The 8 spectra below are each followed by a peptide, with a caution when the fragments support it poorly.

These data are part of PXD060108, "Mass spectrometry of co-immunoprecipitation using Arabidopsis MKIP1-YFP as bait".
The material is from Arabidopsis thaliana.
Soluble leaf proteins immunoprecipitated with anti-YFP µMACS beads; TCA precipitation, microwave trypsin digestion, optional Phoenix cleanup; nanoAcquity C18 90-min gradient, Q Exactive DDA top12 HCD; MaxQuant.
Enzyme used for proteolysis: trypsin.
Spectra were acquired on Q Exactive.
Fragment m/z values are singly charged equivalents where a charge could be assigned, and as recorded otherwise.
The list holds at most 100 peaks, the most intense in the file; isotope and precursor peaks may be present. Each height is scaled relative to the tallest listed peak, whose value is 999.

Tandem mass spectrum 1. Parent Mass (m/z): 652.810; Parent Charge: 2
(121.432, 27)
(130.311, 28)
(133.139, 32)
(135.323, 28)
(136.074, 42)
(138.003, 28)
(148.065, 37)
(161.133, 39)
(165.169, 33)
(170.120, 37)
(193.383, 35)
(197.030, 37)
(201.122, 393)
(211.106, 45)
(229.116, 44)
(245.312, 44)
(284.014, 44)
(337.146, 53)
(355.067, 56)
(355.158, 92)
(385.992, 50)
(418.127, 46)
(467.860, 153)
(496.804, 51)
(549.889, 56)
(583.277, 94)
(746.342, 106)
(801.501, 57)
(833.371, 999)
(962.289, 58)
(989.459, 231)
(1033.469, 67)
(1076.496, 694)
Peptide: EVSGVSYTSGYR [very likely, 90%]
Fragment annotation: 136.074 Imm-Y, 201.122 a2, 211.106 b2-H2O, 229.116 b2, 355.158 b4-H2O, 583.277 y5, 746.342 y6, 833.371 y7, 989.459 y9, 1076.496 y10

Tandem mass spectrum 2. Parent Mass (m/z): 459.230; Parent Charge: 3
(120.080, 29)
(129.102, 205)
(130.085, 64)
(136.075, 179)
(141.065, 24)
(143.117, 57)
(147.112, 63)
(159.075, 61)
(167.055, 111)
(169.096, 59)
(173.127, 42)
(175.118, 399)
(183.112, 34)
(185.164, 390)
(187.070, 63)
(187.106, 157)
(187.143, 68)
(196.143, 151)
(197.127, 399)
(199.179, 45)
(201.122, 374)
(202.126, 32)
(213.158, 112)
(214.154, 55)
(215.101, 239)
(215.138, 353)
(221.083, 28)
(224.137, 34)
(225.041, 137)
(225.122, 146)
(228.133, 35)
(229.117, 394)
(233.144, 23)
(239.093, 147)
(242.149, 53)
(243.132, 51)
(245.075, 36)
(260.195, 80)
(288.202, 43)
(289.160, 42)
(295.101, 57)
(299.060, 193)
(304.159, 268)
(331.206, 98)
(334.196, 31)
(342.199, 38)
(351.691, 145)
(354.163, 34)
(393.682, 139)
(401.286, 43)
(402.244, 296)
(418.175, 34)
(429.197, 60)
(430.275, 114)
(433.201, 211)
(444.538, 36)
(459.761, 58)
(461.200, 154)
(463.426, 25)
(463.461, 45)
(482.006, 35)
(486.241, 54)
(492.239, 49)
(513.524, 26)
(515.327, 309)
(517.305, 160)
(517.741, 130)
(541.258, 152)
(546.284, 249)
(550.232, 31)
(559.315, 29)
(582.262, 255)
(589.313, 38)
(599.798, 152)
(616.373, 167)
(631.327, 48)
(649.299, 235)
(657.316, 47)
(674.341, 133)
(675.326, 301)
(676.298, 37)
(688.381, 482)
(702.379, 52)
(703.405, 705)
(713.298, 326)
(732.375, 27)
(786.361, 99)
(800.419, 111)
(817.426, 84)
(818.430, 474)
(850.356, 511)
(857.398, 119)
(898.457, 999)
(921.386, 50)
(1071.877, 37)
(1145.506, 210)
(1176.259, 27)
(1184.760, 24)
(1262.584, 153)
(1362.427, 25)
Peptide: IVEIAHYNM(+15.99)NR [likely, 80%]; LVEIAHYNM(+15.99)NR [long shot, 15%]
I/L variants: identical fragment masses.
Fragment annotation under the best match: 136.075 Imm-Y, 175.118 y1, 185.164 a2, 213.158 b2, 289.160 y2, 342.199 b3, 461.200 y7++, 486.241 y4-CH4SO, 517.741 y8++, 550.232 y4, 582.262 y9++, 649.299 y5-CH4SO, 713.298 y5, 786.361 y6-CH4SO, 850.356 y6, 857.398 y7-CH4SO, 921.386 y7, 1145.506 y9-H2O, 1262.584 y10

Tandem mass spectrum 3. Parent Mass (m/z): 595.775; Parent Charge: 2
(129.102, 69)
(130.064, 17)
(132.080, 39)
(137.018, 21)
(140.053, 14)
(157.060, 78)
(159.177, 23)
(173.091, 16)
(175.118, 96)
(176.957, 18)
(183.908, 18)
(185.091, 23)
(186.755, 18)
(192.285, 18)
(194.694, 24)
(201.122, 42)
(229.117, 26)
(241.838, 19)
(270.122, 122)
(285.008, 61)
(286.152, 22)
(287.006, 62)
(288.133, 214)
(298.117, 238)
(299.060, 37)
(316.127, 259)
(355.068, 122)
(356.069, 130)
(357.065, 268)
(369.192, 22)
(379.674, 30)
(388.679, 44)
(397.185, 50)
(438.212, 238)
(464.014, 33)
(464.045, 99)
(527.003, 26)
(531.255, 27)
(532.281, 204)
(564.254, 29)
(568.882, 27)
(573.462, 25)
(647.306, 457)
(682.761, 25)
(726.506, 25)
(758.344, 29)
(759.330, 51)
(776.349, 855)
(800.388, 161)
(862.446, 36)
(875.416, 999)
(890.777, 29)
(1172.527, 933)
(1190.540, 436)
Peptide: EWVEDNKDR [near certain, 99%]
Fragment annotation: 175.118 y1, 201.122 int VE-CO, 229.117 int VE, 286.152 int WV, 288.133 a2, 298.117 b2-H2O, 316.127 b2, 379.674 y6-H2O++, 388.679 y6++, 397.185 b3-H2O, 438.212 y7++, 531.255 y8++, 532.281 y4, 647.306 y5, 758.344 y6-H2O, 776.349 y6, 875.416 y7, 1190.540 parent

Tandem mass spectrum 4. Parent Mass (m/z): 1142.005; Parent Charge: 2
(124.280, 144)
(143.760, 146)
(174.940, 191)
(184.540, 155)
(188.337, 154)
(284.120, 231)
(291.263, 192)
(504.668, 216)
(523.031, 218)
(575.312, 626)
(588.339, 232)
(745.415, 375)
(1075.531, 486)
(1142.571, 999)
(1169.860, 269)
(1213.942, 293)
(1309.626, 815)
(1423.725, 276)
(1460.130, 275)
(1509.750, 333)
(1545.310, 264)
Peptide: GDGAENDDSLSFGSGEAVSALER [toss-up, 60%]
Fragment annotation: 575.312 y5, 745.415 y7, 1075.531 y11, 1309.626 y13, 1509.750 y15

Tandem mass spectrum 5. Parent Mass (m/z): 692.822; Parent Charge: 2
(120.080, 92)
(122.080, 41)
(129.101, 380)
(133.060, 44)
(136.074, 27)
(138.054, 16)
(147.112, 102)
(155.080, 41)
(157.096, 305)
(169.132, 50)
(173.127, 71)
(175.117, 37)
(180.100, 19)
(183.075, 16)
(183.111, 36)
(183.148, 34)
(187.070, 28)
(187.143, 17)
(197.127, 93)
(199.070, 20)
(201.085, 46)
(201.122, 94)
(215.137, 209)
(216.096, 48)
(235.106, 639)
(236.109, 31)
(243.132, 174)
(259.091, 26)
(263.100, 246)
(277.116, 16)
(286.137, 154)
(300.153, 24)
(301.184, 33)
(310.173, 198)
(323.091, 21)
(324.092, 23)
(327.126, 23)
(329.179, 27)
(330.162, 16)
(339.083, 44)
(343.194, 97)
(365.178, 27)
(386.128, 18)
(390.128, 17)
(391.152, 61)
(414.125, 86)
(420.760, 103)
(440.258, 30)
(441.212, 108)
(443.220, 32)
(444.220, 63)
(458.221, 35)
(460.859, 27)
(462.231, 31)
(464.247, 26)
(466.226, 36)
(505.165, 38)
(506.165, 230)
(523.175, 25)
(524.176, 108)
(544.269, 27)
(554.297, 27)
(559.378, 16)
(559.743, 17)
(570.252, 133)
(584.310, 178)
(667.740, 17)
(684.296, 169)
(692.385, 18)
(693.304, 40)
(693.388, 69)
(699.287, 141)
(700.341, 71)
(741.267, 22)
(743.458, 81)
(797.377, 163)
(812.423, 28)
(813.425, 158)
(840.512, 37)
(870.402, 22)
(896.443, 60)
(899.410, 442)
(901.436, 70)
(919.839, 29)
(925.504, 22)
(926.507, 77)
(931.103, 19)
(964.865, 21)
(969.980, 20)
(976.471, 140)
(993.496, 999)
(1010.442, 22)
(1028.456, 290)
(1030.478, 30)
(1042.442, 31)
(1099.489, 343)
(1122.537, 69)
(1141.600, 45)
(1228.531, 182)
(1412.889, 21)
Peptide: GVEAESIEEMYK [near certain, 99%]
Fragment annotation: 129.101 a2, 136.074 Imm-Y, 147.112 y1, 157.096 b2, 286.137 b3, 300.153 int VEA, 310.173 y2, 330.162 int ESI, 390.128 int EEM, 441.212 y3, 570.252 y4, 684.296 parent-NH3++, 899.410 y7, 1010.442 y8-H2O, 1028.456 y8, 1099.489 y9, 1228.531 y10

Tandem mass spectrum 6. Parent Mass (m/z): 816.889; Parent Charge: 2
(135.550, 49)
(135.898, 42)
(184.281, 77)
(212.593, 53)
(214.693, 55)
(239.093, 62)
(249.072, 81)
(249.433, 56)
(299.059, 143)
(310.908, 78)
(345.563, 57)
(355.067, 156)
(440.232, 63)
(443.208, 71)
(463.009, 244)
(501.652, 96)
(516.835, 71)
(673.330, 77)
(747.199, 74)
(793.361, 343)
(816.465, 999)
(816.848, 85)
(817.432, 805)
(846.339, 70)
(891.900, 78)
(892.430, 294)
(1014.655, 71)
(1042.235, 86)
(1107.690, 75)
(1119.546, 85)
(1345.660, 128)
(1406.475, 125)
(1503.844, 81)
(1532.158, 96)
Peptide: GETPENLVTETSEAR [very likely, 90%]
Fragment annotation: 673.330 y12++, 793.361 y7, 892.430 y8, 1119.546 y10, 1345.660 y12

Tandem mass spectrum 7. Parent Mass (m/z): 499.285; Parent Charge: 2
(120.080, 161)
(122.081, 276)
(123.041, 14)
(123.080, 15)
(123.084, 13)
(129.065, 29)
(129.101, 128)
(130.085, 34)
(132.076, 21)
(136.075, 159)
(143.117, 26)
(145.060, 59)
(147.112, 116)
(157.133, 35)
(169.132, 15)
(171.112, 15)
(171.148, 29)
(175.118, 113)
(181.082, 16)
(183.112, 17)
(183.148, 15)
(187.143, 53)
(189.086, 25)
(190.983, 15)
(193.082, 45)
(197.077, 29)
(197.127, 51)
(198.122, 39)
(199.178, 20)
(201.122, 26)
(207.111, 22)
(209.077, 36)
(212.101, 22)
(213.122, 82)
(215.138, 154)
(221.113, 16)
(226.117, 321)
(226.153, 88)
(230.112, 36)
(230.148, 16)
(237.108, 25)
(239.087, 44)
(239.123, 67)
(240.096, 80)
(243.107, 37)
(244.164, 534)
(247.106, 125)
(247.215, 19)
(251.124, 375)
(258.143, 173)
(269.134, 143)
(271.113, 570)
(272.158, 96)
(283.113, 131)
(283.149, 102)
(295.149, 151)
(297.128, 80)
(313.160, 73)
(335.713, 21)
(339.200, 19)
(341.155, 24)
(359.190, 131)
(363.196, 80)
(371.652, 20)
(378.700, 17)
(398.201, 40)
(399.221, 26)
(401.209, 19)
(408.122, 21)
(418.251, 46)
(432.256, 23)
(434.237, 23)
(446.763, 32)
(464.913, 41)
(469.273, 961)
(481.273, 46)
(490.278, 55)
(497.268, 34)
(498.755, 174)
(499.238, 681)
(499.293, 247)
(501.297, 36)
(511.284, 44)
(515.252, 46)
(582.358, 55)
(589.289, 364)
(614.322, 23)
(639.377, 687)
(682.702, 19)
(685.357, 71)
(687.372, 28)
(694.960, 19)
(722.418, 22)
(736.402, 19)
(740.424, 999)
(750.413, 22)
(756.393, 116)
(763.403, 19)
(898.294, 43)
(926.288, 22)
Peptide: SGLTGLPQPK [near certain, 99%]
Fragment annotation: 129.101 y1-H2O, 130.085 y1-NH3, 143.117 int GL-CO, 145.060 b2, 147.112 y1, 171.112 int GL, 187.143 int LT-CO, 197.127 int LT-H2O, 198.122 int PQ-CO, 215.138 int LT, 226.117 int PQ, 226.153 y2-H2O, 230.148 a3, 244.164 y2, 258.143 b3, 272.158 int GLT, 339.200 int LPQ, 359.190 b4, 398.201 b5-H2O, 418.251 y8-H2O++, 446.763 y9-H2O++, 469.273 y4, 490.278 parent-H2O++, 511.284 b6-H2O, 582.358 y5, 639.377 y6, 722.418 y7-H2O, 740.424 y7

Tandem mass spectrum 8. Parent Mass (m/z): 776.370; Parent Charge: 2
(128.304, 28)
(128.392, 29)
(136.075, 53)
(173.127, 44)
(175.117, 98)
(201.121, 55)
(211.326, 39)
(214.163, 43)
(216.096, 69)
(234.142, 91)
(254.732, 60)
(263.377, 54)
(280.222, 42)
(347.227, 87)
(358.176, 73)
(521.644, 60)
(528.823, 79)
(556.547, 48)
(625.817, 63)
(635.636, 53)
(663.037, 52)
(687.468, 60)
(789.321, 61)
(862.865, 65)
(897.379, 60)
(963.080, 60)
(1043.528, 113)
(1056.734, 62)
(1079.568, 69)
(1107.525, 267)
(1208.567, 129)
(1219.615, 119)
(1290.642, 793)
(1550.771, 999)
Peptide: SQQTPIFM(+15.99)AEPMR [toss-up, 55%]; SQQTPIFMAEPM(+15.99)R [long shot, 30%]
The site of the modification is ambiguous.
Fragment annotation under the best match: 175.117 y1, 216.096 b2, 897.379 y7, 1043.528 y9-CH4SO, 1107.525 y9, 1208.567 y10